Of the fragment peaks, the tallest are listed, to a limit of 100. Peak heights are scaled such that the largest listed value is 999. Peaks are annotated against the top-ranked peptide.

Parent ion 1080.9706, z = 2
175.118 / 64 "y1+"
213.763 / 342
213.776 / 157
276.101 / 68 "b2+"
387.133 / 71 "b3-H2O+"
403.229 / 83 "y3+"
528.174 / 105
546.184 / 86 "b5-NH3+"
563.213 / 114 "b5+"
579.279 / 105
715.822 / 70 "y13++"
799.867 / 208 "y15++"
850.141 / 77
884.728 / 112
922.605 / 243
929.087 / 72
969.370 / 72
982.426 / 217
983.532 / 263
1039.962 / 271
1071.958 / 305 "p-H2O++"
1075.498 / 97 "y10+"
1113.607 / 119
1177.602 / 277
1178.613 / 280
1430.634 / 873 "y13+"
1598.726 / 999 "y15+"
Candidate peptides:
- QM(+15.99)EGTPAPEENEATAADIDR - 90%
PTMs: oxidation on M2
Chemical formula: C86H137N25O38S
Calculated mass: 2159.9277 Da
Precursor mass error: -0.5 ppm
Intensity explained: 53%
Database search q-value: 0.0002
Protein: Capping protein-inhibiting regulator of actin dynamics (Cracd, Q5PR69)
Protein's organism: Mus musculus

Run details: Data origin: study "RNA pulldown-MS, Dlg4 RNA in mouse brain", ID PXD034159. Species: Mus musculus. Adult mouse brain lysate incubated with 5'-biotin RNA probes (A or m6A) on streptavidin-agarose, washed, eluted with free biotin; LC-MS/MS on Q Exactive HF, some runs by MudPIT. Digestion of the proteins employed trypsin. Instrument of acquisition: Q Exactive HF.